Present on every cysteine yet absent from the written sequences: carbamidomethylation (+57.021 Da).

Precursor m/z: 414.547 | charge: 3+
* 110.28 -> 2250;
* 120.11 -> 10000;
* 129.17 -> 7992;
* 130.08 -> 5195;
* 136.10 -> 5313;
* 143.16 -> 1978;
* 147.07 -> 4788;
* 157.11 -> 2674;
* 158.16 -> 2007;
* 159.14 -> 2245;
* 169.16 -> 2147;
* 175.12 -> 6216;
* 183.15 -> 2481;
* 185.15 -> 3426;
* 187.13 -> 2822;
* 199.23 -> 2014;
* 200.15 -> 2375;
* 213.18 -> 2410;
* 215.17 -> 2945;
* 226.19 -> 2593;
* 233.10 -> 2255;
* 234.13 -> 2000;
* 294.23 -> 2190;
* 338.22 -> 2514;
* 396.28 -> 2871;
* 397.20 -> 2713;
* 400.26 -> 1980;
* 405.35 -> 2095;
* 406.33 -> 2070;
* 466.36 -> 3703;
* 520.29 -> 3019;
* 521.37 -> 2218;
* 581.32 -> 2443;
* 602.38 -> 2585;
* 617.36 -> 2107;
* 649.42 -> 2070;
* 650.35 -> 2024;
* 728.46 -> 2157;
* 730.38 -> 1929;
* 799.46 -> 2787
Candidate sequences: {"AQGSVAFDYRK": 0.85, "none of these": 0.15}
Elemental formula: C55H84N16O17 | Calculated mass: 1240.6200 Da | Bonds covered: 6 of 10 | Observed mass: 1240.619 Da
Identified fragments:
ion	m/z
Imm-F	120.11
y1-H2O+	129.17
Imm-Y	136.10
y1+	147.07
b2-NH3+	183.15
b2+	200.15
b5-H2O++	213.18
y6++	400.26
y3+	466.36
y4+	581.32
y5+	728.46
y6+	799.46

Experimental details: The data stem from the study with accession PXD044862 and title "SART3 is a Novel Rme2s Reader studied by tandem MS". Origin (species): Homo sapiens. The sample: strain: HEK293T; material: cells; extract: GFP-Trap immunoprecipitation. Proteins were cut into peptides with trypsin. Which instrument and fragmentation? Orbitrap Fusion and HCD. Fragment tolerance: 0.5 m/z.